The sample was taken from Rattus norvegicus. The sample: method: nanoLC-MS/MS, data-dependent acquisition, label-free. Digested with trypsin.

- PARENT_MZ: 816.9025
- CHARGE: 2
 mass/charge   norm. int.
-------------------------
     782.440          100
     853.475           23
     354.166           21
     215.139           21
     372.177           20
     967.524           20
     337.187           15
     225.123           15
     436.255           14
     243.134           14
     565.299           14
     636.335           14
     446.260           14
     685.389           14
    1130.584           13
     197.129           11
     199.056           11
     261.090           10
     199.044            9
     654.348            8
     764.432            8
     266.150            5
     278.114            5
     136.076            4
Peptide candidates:
* ELEMYNAPPAAVEAK (very high)
Modified residues: none
Molecular formula: C72H113N17O24S
Calculated mass: 1631.7865 Da
Mass error: +2.4 ppm
Share of listed intensity explained: 87%
Backbone bonds with an ion: 8 of 14
Protein match: Prostatic steroid-binding protein C1 (Psbpc1, P02782)
Organism: Rattus norvegicus
Residues the ladder does not order: E1-L2, P9-A11, V12-K15
Fragment assignments:
ion	m/z
y(4)	446.260
y(7)	685.389
y(8)	782.440
y(9)	853.475
y(10)	967.524
y(11)	1130.584
b(2)	243.134
b(3)	372.177
y(8)-H2O	764.432
b(2)-H2O	225.123
b(3)-H2O	354.166
a(2)	215.139
int. EM	261.090
int. APP	266.150
int. YN	278.114
int. APPA	337.187
int. PPAAV	436.255
int. PPAAVE	565.299
immonium Y	136.076